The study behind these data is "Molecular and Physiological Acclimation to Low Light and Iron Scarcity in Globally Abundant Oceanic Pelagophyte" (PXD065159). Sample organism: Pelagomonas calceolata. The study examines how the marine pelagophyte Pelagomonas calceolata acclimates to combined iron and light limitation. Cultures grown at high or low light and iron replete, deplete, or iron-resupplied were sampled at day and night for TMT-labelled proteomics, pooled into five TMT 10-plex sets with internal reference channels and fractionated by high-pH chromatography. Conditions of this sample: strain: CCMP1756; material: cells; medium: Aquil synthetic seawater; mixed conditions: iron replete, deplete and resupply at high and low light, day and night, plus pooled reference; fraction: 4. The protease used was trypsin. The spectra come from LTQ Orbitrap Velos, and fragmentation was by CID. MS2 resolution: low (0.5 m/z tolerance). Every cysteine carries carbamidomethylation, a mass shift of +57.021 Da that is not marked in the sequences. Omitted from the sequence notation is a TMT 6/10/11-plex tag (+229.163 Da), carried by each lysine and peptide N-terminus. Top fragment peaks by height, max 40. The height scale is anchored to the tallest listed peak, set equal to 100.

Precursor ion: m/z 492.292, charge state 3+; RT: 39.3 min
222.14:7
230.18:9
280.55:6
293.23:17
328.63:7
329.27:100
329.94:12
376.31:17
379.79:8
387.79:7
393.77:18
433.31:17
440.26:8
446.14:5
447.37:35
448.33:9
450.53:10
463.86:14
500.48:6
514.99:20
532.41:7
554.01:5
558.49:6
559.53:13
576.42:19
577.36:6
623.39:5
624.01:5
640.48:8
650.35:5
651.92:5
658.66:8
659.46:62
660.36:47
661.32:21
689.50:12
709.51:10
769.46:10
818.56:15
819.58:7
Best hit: GRVDELEAK - 99%
Modifications: only the fixed ones; Monoisotopic mass: 1473.8557 Da; Share of listed intensity explained: 48%; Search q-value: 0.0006; Protein: Uncharacterized protein (PCAL00307_LOCUS10448, A0A7S3ZV58); Location: 159-167; Residues whose order the peaks leave open: G1-R2, V3-D4
Labelled peaks:
| m/z | ion |
|---|---|
| 222.14 | b2(2+) |
| 329.27 | b4(2+) |
| 376.31 | y1 |
| 393.77 | b5(2+) |
| 447.37 | y2 |
| 448.33 | y2 M+1 |
| 450.53 | b6(2+) |
| 514.99 | b7(2+) |
| 558.49 | y3-H2O |
| 576.42 | y3 |
| 577.36 | y3 M+1 |
| 689.50 | y4 |
| 769.46 | b5-NH3 |
| 818.56 | y5 |
| 819.58 | y5 M+1 |